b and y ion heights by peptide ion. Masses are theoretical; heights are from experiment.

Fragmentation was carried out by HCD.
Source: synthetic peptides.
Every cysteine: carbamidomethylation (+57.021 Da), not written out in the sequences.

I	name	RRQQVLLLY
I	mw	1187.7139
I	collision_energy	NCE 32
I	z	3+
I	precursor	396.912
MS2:
(157.108,2) (b2^2)
(182.081,466) (y1)
(221.138,7) (b3^2)
(285.167,56) (b4^2)
(295.165,30) (y2)
(313.210,10) (b2)
(334.701,194) (b5^2)
(391.243,999) (b6^2)
(441.268,8) (b3)
(447.785,979) (b7^2)
(504.327,147) (b8^2)
(569.327,4) (b4)
(668.395,15) (b5)
(748.460,2) (y6)
(781.479,51) (b6)
(894.563,47) (b7)

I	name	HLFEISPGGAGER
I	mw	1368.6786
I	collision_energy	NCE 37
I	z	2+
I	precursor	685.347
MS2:
(175.119,227) (y1)
(251.150,999) (b2)
(304.162,12) (y2)
(322.162,14) (y7^2)
(361.183,18) (y3)
(398.219,93) (b3)
(432.220,24) (y4)
(489.242,30) (y5)
(527.261,137) (b4)
(546.263,46) (y6)
(640.345,22) (b5)
(643.316,374) (y7)
(727.377,12) (b6)
(730.348,344) (y8)
(843.432,341) (y9)
(972.474,272) (y10)
(1119.543,979) (y11)
(1232.627,285) (y12)

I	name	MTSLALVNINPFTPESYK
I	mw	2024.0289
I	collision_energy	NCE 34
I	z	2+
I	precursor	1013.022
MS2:
(147.113,66) (y1)
(233.095,115) (b2)
(310.176,83) (y2)
(320.127,64) (b3)
(397.208,180) (y3)
(433.212,52) (b4)
(504.249,117) (b5)
(526.251,29) (y4)
(617.333,90) (b6)
(623.304,999) (y5)
(716.401,37) (b7)
(724.351,201) (y6)
(830.444,23) (b8)
(943.528,41) (b9)
(968.472,447) (y8)
(1082.515,209) (y9)
(1195.599,76) (y10)
(1309.642,146) (y11)
(1408.711,96) (y12)
(1521.795,59) (y13)

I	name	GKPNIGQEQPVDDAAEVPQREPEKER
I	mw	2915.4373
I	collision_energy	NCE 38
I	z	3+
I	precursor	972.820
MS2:
(175.119,860) (y1)
(186.124,239) (b2)
(304.162,98) (y2)
(432.257,362) (y3)
(584.807,237) (y9^2)
(634.341,516) (y10^2)
(658.352,651) (y5)
(734.381,85) (y12^2)
(769.900,999) (y13^2)
(787.394,189) (y6)
(827.413,869) (y14^2)
(884.927,86) (y15^2)
(934.461,80) (y16^2)
(952.485,81) (b9)
(982.987,925) (y17^2)
(1047.016,82) (y18^2)
(1111.538,110) (y19^2)
(1204.078,311) (y21^2)

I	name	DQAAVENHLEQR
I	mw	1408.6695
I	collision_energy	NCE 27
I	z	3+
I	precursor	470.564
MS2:
(175.119,38) (y1)
(244.093,446) (b2)
(303.178,137) (y2)
(315.130,96) (b3)
(341.685,59) (y5^2)
(386.167,25) (b4)
(398.707,128) (y6^2)
(432.220,117) (y3)
(463.228,337) (y7^2)
(485.235,10) (b5)
(512.762,442) (y8^2)
(545.304,152) (y4)
(548.281,580) (y9^2)
(583.799,999) (y10^2)
(682.363,91) (y5)
(796.406,115) (y6)
(925.449,126) (y7)
(1024.517,24) (y8)

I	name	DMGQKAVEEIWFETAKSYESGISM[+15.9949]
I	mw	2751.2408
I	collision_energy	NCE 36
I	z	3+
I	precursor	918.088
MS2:
(166.053,525) (y1)
(247.075,70) (b2)
(253.085,999) (y2)
(304.096,13) (b3)
(366.169,22) (y3)
(432.155,49) (b4)
(494.724,30) (b9^2)
(510.223,27) (y5)
(560.250,24) (b5)
(631.287,84) (b6)
(644.306,40) (b11^2)
(717.840,14) (b12^2)
(730.355,82) (b7)
(859.398,30) (b8)
(988.440,69) (b9)
(1101.525,102) (b10)
(1287.604,37) (b11)

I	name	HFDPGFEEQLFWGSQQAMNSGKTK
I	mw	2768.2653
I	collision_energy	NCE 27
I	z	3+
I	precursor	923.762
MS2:
(147.113,91) (y1)
(248.160,150) (y2)
(285.135,674) (b2)
(376.255,55) (y3)
(400.162,699) (b3)
(415.677,70) (b7^2)
(433.277,70) (y4)
(480.198,205) (b8^2)
(482.748,51) (y9^2)
(520.309,147) (y5)
(544.228,213) (b9^2)
(554.236,74) (b5)
(590.293,156) (y11^2)
(600.770,408) (b10^2)
(618.804,232) (y12^2)
(634.352,245) (y6)
(674.304,183) (b11^2)
(701.304,241) (b6)
(711.843,436) (y13^2)
(765.392,233) (y7)
(767.344,180) (b12^2)
(785.378,210) (y14^2)
(795.854,89) (b13^2)
(830.347,315) (b7)
(836.429,386) (y8)
(841.920,95) (y15^2)
(903.400,45) (b15^2)
(905.949,72) (y16^2)
(959.389,182) (b8)
(964.488,249) (y9)
(970.470,62) (y17^2)
(1002.947,54) (b17^2)
(1087.448,483) (b9)
(1092.547,147) (y10)
(1108.526,58) (y19^2)
(1137.036,76) (y20^2)
(1179.579,254) (y11)
(1185.563,999) (y21^2)
(1200.532,519) (b10)
(1236.600,668) (y12)
(1243.076,477) (y22^2)
(1316.610,184) (y23^2)
(1347.600,613) (b11)
(1422.679,481) (y13)
(1533.680,155) (b12)
(1569.748,199) (y14)
(1682.832,65) (y15)

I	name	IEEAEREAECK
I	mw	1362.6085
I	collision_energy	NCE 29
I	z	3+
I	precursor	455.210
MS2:
(147.113,66) (y1)
(243.134,137) (b2)
(307.143,215) (y2)
(372.177,8) (b3)
(396.687,24) (y6^2)
(429.204,1) (b7^2)
(436.186,16) (y3)
(443.214,1) (b4)
(461.208,24) (y7^2)
(496.727,164) (y8^2)
(507.223,27) (y4)
(561.248,767) (y9^2)
(572.256,1) (b5)
(625.770,999) (y10^2)
(636.266,14) (y5)
(792.367,12) (y6)
(921.409,9) (y7)
(992.447,21) (y8)
(1057.480,1) (b9)
(1121.489,4) (y9)

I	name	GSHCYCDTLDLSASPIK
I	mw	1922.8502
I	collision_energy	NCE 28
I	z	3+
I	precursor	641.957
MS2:
(147.113,82) (y1)
(282.120,15) (b3)
(357.250,261) (y3)
(383.126,17) (b6^2)
(440.639,55) (b7^2)
(442.150,47) (b4)
(444.282,172) (y4)
(491.163,243) (b8^2)
(515.319,231) (y5)
(547.705,73) (b9^2)
(602.351,734) (y6)
(605.214,269) (b5)
(605.219,269) (b10^2)
(661.761,16) (b11^2)
(715.435,397) (y7)
(765.244,81) (b6)
(830.462,999) (y8)
(880.271,138) (b7)
(943.546,192) (y9)
(981.319,293) (b8)
(1044.594,36) (y10)
(1094.403,40) (b9)
(1209.430,176) (b10)